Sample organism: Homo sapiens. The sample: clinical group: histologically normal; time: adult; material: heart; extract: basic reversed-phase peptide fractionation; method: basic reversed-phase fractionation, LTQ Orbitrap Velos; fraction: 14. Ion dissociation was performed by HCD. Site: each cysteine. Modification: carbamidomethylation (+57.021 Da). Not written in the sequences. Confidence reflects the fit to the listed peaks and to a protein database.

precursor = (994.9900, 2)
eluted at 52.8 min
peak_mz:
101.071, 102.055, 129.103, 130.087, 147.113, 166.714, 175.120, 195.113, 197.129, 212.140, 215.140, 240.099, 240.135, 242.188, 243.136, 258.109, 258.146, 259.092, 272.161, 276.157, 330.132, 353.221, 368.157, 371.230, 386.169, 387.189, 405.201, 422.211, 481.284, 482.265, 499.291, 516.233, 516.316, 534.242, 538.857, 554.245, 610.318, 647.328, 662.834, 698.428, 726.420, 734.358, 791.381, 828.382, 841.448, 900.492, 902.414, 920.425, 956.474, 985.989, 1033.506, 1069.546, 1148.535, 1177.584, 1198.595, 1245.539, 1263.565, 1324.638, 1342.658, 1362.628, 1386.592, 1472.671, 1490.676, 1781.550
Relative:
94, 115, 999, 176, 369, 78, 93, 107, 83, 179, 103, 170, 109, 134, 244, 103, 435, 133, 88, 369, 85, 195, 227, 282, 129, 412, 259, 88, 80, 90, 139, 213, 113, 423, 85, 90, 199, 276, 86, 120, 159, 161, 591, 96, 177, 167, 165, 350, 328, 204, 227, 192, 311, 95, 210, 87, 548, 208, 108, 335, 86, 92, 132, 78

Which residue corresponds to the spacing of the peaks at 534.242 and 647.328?
The gap amounts to 113.086; the matching residue is leucine or isoleucine (L/I) at residue mass 113.084.

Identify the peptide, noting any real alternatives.
  KLEQQVDDLEGSLEQ(+0.98)EK | 99%

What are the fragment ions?
- 101.071: Imm-Q
- 102.055: Imm-E
- 129.103: y1-H2O
- 130.087: y1-NH3
- 147.113: y1
- 215.140: LE-CO internal
- 240.099: EQ-H2O internal
- 242.188: b2
- 243.136: LE internal
- 258.109: EQ internal
- 258.146: y2-H2O
- 259.092: EQ(+0.98) internal
- 276.157: y2
- 330.132: VDD internal
- 353.221: b3-H2O
- 368.157: EQQ-H2O internal
- 371.230: b3
- 386.169: EQQ internal
- 387.189: y3-H2O
- 405.201: y3
- 481.284: b4-H2O
- 482.265: b4-NH3
- 499.291: b4
- 516.233: y4-H2O
- 534.242: y4
- 610.318: b5-NH3
- 647.328: y5
- 662.834: b12-H2O++
- 698.428: a6
- 726.420: b6
- 734.358: y6
- 791.381: y7
- 841.448: b7
- 902.414: y8-H2O
- 920.425: y8
- 956.474: b8
- 985.989: precursor-H2O++
- 1033.506: y9
- 1069.546: b9
- 1148.535: y10
- 1198.595: b10
- 1245.539: y11-H2O
- 1263.565: y11
- 1324.638: b12-H2O
- 1342.658: b12
- 1362.628: y12
- 1472.671: y13-H2O
- 1490.676: y13

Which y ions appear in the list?
y1, y2, y3, y4, y5, y6, y7, y8, y9, y10, y11, y12 and y13.

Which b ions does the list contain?
b2, b3, b4, b6, b7, b8, b9, b10 and b12.